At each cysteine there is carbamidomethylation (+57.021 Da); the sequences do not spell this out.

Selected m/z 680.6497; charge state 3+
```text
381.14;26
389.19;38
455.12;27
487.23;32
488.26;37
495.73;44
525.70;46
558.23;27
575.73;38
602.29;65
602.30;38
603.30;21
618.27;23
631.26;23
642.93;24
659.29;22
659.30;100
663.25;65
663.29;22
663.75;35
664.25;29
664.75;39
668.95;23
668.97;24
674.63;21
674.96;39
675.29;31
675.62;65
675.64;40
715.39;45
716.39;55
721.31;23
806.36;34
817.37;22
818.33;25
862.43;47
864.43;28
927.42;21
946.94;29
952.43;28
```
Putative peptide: M[+15.9949]STK[+114.0429]EVDEQM[+15.9949]LNVQNK (prob. 99%)
PTMs: oxidation on M1, a diglycine remnant of ubiquitin on K4 and oxidation on M10; Formula: C81H138N24O33S2; Calculated mass: 2038.9300 Da; Precursor mass error: -1.3 ppm; Share of listed intensity explained: 38%; Cleavages seen: 8 of 15; Precursor neutral mass: 2038.927 Da; Residues whose order the peaks leave open: S2-V6, D7-E8, Q14-K16
Annotation:
389.19	y3
488.26	y4
495.73	y8²⁺
525.70	b8²⁺
602.29	y5
618.27	y10²⁺
663.25	b10²⁺
674.96	prec-H2O³⁺
715.39	y6
806.36	b6
817.37	b13-H2O²⁺
862.43	y7
946.94	y15²⁺

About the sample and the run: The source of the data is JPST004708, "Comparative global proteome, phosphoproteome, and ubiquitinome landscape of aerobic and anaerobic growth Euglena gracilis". The biological source of the sample is Euglena gracilis. Experimental condition: strain: NIES-48; material: cells; treatment: anaerobic (sealed, dark, no shaking, 2 days); medium: nitrogen-free modified Cramer-Myers medium pH 3.5; extract: K-epsilon-GG ubiquitin remnant peptide enrichment; method: timsTOF HT, 60 min gradient, DDA. Enzyme: trypsin. Fragment m/z values are accurate only to about 0.5.